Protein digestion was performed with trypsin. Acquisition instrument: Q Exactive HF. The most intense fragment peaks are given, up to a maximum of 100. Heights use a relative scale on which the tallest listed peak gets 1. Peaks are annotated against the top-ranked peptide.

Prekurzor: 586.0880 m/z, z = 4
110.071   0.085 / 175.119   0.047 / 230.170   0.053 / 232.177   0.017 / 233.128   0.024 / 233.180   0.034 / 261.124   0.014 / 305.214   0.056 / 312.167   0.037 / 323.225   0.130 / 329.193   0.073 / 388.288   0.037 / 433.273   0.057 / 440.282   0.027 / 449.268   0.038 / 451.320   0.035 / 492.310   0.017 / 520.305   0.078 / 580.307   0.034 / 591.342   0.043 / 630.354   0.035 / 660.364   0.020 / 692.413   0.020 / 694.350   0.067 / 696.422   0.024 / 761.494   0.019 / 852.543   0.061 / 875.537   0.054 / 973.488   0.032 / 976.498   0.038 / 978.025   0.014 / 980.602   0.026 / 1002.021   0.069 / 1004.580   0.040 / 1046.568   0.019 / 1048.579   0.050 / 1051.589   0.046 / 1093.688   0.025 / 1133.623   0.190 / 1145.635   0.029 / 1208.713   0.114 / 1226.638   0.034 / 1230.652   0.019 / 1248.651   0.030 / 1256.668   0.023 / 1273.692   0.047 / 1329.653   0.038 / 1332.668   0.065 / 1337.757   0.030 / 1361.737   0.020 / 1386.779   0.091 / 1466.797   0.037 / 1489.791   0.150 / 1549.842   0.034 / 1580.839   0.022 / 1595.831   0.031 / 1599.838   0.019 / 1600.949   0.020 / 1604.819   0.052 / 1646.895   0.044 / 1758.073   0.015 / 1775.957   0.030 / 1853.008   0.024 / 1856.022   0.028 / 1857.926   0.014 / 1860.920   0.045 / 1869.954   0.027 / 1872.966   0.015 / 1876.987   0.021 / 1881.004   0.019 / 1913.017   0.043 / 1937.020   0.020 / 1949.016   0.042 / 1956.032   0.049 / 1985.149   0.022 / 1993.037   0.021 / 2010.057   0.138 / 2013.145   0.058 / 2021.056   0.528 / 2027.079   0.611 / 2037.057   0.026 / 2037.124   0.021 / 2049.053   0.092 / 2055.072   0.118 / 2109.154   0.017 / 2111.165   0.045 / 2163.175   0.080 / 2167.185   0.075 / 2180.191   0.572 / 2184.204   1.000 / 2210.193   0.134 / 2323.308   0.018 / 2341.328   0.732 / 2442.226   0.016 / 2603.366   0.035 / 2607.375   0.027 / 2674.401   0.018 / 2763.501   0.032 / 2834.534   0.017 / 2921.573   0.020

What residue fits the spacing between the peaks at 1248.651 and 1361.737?
Difference 113.086, in line with leucine or isoleucine (L/I) (residue mass 113.084).

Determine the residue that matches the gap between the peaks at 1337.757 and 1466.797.
The interval measures 129.040 and matches glutamate (E), residue mass 129.043.

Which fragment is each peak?
175.119 [y1], 305.214 [tag ion], 312.167 [y3-NH3], 329.193 [y3], 761.494 [y4], 852.543 [b2], 875.537 [y5], 980.602 [b4], 1004.580 [y6], 1093.688 [b5], 1133.623 [y7], 1208.713 [b6], 1248.651 [y8], 1337.757 [b7], 1361.737 [y9], 1466.797 [b8], 1489.791 [y11], 1580.839 [b9], 1604.819 [y12], 1985.149 [a10], 2013.145 [b10], 2341.328 [prec]

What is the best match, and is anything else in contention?
[TMTpro]-K[TMTpro]DGALDEENK[TMTpro]PGR
Confidence: 0.99

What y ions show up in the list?
y1, y3, y4, y5, y6, y7, y8, y9, y11 and y12.

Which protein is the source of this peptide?
Microtubule-associated protein 1A (Map1a, P34926), residues 1358 to 1370; it is shared, with other genes numbering 2.